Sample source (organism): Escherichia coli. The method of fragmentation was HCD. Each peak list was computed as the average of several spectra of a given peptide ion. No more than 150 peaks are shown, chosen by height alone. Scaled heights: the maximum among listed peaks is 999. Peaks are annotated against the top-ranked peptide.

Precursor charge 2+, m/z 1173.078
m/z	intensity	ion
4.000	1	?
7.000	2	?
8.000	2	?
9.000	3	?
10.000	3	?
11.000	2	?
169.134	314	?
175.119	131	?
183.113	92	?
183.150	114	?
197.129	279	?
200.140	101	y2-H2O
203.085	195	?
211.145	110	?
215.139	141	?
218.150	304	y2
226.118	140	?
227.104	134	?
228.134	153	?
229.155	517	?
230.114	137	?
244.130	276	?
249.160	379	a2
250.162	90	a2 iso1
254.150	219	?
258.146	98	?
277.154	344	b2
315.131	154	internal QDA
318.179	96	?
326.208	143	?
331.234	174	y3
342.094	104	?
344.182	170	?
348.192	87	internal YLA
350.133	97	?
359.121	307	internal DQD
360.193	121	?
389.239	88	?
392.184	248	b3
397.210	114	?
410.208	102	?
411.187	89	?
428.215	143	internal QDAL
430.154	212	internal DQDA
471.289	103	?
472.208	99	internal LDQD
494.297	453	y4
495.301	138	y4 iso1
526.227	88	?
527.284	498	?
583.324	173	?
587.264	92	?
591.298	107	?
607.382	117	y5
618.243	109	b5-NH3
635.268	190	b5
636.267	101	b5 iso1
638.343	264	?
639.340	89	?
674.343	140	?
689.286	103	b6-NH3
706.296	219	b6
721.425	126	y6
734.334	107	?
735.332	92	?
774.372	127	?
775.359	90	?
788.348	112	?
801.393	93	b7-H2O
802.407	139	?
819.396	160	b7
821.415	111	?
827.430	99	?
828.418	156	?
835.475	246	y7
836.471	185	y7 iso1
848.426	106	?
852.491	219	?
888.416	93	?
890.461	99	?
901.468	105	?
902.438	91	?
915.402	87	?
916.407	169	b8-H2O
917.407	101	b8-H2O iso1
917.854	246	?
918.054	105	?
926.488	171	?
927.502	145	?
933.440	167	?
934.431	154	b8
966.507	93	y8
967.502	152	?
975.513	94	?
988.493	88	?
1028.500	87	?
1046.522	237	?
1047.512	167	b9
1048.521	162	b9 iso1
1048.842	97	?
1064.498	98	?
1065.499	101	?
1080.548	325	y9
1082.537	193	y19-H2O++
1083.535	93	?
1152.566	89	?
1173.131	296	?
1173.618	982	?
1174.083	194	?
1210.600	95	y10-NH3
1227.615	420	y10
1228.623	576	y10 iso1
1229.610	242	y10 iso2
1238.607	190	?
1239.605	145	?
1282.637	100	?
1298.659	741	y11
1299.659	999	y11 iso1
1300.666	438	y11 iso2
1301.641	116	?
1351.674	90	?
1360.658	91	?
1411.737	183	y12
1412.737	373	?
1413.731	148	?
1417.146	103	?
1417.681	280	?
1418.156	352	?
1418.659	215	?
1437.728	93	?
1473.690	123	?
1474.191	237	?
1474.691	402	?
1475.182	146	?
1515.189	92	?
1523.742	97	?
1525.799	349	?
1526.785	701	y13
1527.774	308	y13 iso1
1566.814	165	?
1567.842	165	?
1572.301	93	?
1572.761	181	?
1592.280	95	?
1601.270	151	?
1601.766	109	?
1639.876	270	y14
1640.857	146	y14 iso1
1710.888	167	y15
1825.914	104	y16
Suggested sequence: YLDQDALN(+0.98)IAFNMNNIYLAK
Match probability: 0.90
Close rivals: YLDQDALNIAFN(+0.98)MNNIYLAK [0.05]
The fragments leave the site open.
Modified residues: deamidation on N8
Matched intensity: 43%